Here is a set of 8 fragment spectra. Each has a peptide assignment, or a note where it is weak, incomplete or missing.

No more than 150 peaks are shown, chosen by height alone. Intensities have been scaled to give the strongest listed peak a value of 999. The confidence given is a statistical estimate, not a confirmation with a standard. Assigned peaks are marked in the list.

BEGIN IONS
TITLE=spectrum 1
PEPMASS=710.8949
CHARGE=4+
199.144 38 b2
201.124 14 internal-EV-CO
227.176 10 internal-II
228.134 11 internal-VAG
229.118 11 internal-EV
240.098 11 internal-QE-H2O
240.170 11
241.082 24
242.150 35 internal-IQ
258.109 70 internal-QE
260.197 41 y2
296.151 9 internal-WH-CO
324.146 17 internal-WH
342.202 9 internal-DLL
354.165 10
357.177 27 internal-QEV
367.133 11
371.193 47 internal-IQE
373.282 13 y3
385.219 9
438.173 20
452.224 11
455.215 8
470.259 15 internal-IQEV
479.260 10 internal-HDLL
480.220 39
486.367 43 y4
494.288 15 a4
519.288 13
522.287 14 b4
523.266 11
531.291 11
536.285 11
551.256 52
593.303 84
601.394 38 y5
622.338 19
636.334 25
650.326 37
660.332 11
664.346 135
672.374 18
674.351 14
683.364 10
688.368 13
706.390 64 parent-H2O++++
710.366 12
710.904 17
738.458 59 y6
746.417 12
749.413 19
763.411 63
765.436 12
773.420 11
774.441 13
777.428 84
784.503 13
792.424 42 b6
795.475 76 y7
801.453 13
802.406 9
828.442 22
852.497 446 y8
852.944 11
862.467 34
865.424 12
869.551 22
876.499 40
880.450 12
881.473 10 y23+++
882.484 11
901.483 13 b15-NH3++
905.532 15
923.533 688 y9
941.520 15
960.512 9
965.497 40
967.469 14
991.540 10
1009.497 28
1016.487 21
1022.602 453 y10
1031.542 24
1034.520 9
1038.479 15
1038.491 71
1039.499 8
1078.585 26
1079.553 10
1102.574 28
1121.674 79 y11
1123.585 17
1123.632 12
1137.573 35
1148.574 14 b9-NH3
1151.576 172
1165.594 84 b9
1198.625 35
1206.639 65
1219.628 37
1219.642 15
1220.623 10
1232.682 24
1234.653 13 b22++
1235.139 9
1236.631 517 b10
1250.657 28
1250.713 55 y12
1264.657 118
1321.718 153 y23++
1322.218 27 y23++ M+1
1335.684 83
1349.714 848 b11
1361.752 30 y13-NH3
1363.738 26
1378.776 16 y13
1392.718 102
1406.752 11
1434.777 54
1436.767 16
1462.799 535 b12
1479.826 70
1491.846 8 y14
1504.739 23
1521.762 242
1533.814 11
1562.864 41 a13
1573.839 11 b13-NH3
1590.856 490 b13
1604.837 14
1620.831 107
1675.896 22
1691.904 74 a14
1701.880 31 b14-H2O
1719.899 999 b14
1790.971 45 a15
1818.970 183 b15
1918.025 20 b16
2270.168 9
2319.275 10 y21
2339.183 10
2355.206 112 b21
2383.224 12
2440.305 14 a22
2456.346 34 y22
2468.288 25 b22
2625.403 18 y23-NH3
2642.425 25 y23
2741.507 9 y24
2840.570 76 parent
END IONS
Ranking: {"VVWHNRPFEAIIQEVVAGGHDLLLK": 0.99}

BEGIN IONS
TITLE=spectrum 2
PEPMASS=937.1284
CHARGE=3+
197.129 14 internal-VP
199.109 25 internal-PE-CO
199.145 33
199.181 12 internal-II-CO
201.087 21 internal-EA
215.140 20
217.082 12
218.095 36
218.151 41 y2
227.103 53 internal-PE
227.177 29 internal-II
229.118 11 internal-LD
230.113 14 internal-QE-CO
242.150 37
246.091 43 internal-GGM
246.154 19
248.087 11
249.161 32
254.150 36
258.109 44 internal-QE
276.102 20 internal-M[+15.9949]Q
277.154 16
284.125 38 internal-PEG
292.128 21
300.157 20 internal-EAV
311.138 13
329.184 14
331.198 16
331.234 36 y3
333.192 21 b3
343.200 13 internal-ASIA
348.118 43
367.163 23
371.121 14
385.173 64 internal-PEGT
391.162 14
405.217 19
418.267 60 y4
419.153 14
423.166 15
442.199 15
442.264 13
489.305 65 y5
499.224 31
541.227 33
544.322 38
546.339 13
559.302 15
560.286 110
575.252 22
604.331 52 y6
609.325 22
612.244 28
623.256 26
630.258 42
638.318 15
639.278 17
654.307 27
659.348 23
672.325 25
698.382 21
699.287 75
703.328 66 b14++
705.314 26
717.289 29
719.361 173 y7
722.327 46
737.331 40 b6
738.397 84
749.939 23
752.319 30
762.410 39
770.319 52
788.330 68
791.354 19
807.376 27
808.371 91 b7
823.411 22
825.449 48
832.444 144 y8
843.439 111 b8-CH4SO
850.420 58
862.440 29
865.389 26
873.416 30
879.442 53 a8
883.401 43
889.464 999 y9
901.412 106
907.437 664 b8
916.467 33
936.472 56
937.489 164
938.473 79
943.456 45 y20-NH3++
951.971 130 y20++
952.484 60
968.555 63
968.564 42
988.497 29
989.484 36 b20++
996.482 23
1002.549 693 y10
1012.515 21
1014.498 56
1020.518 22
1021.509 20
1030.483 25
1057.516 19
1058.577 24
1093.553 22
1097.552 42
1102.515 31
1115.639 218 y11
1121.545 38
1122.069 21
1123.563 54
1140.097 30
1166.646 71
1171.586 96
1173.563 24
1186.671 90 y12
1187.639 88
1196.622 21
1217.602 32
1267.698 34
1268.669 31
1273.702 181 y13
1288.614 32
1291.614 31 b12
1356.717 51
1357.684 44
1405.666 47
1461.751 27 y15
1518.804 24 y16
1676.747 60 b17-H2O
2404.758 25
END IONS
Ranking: {"GKFM[+15.9949]QEAVPEGTGGMSAIIGLDDASIAK": 0.99}

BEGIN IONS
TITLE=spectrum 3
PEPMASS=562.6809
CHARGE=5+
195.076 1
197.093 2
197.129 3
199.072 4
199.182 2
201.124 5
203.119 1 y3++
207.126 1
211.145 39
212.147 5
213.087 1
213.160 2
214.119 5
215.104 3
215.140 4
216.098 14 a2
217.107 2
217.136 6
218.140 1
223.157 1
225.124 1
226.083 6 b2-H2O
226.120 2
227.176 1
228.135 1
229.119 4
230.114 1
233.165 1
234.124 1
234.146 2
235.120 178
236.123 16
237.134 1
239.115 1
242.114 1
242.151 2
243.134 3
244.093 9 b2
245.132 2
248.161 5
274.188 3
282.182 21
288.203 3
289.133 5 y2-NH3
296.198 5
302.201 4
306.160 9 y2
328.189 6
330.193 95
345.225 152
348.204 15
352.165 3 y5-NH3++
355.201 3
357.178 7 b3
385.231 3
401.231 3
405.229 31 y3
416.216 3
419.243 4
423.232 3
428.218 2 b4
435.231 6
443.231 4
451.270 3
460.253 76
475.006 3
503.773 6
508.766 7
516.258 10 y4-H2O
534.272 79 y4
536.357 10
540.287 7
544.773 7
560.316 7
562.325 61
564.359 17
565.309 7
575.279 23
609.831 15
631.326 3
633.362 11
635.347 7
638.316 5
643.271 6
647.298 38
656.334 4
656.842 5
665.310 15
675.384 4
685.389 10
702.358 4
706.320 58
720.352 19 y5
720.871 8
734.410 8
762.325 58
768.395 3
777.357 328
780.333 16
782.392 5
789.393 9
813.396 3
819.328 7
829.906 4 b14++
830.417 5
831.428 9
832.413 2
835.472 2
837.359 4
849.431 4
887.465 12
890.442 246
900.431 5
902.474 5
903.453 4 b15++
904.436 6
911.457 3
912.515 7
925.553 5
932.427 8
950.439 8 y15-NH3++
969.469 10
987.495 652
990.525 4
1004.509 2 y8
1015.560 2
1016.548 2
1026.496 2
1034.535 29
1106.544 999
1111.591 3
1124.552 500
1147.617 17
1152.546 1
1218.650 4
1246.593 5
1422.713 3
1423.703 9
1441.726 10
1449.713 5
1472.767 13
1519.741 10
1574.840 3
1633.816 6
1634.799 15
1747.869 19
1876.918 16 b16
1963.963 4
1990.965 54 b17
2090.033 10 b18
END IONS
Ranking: {"NELALHSKEELEQHFANVWEVMR": 0.60}

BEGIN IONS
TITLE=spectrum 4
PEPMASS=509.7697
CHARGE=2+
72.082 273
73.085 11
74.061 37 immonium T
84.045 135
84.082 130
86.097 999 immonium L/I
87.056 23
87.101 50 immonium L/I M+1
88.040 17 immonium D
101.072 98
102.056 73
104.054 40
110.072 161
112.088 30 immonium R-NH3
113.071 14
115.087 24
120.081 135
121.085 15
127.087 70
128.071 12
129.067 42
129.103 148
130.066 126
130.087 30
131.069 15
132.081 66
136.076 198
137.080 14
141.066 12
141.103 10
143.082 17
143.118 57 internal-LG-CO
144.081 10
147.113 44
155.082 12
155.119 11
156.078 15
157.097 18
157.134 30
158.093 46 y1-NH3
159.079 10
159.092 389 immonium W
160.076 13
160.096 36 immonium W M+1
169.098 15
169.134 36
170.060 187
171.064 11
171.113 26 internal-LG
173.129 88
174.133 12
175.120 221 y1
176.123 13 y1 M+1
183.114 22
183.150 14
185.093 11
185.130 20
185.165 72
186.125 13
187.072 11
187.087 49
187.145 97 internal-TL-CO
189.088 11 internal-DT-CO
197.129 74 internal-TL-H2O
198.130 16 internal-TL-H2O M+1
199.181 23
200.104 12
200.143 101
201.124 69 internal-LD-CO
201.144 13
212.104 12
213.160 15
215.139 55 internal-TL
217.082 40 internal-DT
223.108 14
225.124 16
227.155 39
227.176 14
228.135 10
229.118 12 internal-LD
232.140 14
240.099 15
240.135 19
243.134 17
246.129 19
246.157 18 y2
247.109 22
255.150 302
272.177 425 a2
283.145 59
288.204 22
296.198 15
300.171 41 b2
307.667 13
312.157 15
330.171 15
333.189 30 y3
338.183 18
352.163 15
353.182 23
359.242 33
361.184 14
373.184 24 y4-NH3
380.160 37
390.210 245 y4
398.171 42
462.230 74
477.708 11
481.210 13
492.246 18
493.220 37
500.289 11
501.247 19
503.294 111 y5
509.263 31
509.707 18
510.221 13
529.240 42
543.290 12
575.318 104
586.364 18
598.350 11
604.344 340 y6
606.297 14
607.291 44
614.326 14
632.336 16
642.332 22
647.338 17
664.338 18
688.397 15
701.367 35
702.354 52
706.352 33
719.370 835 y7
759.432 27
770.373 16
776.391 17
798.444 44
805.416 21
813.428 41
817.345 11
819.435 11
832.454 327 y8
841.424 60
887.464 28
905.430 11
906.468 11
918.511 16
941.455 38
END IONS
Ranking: {"WLDTLGSAR": 0.90, "WLDTIGSAR": 0.10}
Mass alone cannot separate the I and L versions.

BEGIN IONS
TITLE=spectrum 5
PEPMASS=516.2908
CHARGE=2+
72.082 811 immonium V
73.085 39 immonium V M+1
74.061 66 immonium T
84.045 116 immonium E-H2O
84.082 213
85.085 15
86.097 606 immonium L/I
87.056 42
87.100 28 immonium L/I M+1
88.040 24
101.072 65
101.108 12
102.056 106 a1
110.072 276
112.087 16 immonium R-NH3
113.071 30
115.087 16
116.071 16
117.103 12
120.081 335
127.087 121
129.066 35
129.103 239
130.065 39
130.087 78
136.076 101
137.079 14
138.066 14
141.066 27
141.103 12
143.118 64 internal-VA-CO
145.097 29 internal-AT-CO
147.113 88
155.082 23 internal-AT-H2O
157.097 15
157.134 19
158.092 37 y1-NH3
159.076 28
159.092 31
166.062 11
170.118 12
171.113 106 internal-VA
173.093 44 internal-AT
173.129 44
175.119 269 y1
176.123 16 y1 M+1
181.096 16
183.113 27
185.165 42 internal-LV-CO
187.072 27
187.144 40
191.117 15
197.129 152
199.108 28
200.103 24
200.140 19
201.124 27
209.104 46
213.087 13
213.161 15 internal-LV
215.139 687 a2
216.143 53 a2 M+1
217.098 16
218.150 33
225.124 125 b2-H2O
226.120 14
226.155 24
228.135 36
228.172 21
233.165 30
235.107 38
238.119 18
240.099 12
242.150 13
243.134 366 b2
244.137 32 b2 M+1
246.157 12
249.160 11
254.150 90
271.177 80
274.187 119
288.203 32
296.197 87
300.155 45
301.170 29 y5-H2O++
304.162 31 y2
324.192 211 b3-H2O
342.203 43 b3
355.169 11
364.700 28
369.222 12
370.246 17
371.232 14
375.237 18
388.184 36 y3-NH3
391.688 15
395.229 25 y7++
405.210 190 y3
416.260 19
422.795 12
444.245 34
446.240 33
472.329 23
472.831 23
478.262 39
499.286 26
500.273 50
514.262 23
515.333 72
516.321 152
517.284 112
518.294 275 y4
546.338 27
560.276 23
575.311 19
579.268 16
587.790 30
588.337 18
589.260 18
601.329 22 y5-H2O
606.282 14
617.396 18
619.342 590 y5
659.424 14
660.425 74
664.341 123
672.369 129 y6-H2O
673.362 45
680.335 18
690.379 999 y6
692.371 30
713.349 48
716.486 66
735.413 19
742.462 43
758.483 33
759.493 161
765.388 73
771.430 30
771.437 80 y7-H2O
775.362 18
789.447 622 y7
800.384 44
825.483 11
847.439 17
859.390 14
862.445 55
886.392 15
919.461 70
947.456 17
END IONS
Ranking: {"ELVATLTER": 0.99}

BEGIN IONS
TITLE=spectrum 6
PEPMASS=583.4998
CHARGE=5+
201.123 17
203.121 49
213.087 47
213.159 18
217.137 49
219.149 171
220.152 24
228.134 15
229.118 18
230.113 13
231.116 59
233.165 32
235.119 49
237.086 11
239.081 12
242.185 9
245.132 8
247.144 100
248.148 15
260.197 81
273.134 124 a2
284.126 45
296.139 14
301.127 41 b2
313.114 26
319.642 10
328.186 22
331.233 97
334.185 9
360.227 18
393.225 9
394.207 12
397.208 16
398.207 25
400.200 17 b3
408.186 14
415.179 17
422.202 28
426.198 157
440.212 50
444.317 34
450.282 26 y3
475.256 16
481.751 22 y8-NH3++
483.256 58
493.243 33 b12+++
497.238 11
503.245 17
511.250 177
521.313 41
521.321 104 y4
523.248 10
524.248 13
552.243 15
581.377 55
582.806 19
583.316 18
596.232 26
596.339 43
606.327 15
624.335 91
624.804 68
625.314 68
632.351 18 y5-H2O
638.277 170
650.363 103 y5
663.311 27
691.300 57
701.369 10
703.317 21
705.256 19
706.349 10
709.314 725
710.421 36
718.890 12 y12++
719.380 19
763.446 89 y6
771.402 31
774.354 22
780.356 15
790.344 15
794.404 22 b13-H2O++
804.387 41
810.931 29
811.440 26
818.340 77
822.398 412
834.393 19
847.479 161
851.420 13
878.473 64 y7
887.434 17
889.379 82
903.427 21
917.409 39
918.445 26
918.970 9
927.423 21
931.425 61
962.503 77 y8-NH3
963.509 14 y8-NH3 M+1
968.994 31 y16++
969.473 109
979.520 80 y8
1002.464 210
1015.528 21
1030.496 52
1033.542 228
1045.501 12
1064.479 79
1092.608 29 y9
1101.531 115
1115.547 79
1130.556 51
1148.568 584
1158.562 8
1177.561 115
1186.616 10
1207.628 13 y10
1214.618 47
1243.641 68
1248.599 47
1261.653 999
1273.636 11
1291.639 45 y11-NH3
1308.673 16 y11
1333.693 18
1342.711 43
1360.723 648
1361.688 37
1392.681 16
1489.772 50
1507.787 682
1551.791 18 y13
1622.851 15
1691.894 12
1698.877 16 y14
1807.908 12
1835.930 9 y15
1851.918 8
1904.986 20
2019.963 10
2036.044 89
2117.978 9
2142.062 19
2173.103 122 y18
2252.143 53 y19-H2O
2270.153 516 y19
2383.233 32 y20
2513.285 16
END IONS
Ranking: {"NWVMIPHVTHFDKTDITDLEAFRK": 0.99}

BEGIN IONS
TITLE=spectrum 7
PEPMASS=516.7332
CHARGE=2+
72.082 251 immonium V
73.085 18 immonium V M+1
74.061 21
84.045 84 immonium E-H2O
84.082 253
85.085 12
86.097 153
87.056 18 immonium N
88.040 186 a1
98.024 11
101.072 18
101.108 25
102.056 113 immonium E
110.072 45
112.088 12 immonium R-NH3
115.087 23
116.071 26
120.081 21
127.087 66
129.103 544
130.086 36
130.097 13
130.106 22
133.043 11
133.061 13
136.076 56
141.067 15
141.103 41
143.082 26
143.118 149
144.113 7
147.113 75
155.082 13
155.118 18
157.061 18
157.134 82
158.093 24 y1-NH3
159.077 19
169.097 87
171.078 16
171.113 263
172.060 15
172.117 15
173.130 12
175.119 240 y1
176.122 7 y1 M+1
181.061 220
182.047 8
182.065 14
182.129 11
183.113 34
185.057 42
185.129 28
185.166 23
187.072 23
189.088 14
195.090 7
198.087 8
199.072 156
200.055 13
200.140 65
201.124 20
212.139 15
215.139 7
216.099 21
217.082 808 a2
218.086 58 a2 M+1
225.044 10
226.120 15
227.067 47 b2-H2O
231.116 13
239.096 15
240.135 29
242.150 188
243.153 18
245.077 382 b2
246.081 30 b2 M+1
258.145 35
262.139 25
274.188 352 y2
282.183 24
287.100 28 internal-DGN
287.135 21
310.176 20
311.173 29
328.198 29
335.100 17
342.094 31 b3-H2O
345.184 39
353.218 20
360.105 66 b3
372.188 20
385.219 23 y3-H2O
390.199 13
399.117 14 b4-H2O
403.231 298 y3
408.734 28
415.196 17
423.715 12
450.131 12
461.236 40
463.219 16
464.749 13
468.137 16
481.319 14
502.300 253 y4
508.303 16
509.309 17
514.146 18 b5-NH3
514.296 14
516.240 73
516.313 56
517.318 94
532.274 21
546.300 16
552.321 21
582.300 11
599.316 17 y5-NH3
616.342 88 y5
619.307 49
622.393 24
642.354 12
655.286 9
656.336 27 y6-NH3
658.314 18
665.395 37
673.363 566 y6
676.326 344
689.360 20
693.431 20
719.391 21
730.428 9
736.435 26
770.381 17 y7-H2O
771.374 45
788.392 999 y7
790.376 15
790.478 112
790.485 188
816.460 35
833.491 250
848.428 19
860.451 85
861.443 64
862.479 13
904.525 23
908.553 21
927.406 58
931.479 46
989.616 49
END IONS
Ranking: {"DEDGNVEVR": 0.99}

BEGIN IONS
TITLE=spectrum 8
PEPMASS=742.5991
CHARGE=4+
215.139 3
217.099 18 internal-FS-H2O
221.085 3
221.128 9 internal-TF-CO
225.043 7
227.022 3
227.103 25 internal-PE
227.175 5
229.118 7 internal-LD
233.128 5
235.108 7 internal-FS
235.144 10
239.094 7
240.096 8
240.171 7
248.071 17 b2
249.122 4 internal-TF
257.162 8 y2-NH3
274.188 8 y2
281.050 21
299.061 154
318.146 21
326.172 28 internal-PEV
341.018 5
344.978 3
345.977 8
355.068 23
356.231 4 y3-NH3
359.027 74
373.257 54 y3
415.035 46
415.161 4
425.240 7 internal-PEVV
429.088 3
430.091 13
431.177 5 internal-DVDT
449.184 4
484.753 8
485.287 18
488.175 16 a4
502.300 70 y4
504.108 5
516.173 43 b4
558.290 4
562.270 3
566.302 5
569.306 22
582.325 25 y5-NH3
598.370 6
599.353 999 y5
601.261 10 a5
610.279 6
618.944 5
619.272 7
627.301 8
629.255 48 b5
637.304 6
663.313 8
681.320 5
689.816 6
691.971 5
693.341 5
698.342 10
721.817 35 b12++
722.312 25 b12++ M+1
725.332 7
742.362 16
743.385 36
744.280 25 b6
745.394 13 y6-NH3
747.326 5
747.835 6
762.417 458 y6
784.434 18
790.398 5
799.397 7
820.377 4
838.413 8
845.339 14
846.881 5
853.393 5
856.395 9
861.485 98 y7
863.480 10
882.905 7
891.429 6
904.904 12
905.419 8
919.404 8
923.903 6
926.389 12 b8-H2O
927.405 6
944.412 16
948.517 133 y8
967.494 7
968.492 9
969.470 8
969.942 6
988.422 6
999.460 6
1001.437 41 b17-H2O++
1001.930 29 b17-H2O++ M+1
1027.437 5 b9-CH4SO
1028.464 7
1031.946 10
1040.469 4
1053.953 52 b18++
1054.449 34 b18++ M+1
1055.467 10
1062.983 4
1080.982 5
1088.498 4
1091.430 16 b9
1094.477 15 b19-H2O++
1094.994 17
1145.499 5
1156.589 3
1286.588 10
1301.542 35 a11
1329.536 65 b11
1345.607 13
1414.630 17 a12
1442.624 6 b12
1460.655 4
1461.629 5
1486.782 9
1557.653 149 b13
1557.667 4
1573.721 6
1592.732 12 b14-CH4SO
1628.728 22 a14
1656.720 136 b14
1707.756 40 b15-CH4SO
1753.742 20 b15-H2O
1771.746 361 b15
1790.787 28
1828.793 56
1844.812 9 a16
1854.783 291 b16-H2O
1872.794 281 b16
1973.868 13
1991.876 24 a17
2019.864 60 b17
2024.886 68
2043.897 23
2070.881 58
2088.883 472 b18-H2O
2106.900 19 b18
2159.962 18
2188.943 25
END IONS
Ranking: {"SC[+57.0215]MHLDTVM[+15.9949]THIDVDTFSVYPEVVR": 0.99}

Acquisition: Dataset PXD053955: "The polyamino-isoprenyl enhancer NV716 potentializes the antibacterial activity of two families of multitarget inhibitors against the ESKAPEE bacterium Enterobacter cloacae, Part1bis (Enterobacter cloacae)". The sample derives from Enterobacter cloacae. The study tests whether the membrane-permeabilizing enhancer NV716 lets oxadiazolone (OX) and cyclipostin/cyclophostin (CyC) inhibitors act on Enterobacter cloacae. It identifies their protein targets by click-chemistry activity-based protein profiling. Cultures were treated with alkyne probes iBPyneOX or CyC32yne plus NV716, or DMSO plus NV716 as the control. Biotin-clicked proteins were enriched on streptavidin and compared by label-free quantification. Protein digestion was performed with trypsin. Mass spectrometer used: Q Exactive Plus. Where isotope peaks gave a fragment's charge, it was converted to its singly charged m/z.